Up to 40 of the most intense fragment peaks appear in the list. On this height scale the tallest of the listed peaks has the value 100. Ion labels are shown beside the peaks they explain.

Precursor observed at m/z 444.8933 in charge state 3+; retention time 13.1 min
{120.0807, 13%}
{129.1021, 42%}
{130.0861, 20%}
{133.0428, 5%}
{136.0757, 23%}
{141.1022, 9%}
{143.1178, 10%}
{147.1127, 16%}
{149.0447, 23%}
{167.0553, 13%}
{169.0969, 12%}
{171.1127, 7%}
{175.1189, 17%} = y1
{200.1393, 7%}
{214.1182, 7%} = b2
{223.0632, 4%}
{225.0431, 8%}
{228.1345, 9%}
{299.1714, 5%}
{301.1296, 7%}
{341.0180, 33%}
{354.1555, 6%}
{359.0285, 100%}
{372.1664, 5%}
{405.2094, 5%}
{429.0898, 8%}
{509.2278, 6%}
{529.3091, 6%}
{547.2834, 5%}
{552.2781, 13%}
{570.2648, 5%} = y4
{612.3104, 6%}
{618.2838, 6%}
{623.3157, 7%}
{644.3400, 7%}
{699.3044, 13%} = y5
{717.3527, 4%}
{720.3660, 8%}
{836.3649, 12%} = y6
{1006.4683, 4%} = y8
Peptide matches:
  VNLAVHEEHER | 0.90
Modifications: none; Elemental formula: C56H89N19O19; Calculated monoisotopic mass: 1331.6582 Da; Intensity explained: 11%; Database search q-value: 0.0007; Measured neutral mass: 1331.658 Da; Order not shown by the fragments: V1-N2, A4-V5, E8-E10

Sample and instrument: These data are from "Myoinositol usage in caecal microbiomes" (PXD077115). Taxonomy: Gallus gallus. Sample details: material: enrichment culture cell pellet from caecal digesta; treatment: 13C-labelled myo-inositol, 1 mM; dose: 1 mM; time: 8 hour incubation; medium: anaerobic minimal medium, 39 °C. Digestion enzyme: trypsin. Data were collected with HCD fragmentation on Q Exactive HF.